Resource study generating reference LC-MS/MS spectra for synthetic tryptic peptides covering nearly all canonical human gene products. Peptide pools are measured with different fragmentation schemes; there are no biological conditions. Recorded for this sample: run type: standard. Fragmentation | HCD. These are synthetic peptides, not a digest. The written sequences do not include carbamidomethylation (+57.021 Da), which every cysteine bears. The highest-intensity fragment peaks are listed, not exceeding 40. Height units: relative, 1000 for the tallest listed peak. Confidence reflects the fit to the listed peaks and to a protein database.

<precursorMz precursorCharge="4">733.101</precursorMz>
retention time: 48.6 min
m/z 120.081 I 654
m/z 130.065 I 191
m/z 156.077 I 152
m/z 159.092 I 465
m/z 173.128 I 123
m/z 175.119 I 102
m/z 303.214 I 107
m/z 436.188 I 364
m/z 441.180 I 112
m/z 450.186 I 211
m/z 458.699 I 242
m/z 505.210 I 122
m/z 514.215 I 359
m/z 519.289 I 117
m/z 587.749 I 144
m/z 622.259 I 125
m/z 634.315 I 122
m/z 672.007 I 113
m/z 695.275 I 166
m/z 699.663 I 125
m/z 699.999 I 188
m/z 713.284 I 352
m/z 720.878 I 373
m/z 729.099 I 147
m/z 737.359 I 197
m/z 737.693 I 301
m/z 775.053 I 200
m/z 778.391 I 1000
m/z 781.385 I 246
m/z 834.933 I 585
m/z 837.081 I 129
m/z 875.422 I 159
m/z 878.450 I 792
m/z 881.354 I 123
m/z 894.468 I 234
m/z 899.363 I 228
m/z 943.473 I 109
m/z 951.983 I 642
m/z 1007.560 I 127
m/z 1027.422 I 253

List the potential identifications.
AEGHSSGSWQFSIDGQTFLLFDSEKR (confidence 0.99)

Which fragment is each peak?
immonium F = 120.081 | immonium W = 159.092 | y1+ = 175.119 | y2+ = 303.214 | b9-H2O++ = 441.180 | b9++ = 450.186 | b10-H2O++ = 505.210 | b10++ = 514.215 | y4+ = 519.289 | b11++ = 587.749 | b12-H2O++ = 622.259 | y5+ = 634.315 | b8-H2O+ = 695.275 | b8+ = 713.284 | y12++ = 720.878 | y13++ = 778.391 | y6+ = 781.385 | y14++ = 834.933 | y15++ = 878.450 | b9-H2O+ = 881.354 | y7+ = 894.468 | b9+ = 899.363 | y16-NH3++ = 943.473 | y16++ = 951.983 | y8+ = 1007.560 | b10+ = 1027.422

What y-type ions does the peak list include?
y1, y2, y4, y5, y6, y7, y8, y12, y13, y14, y15 and y16.

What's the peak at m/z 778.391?
The annotation at m/z 778.391 is y13++, which stands for the last 13 residues (DGQTFLLFDSEKR), charge 2+.

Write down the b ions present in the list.
b8, b9, b10 and b11.

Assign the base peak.
Peak m/z 778.391 -> y13++: the last 13 residues (DGQTFLLFDSEKR), charge 2+.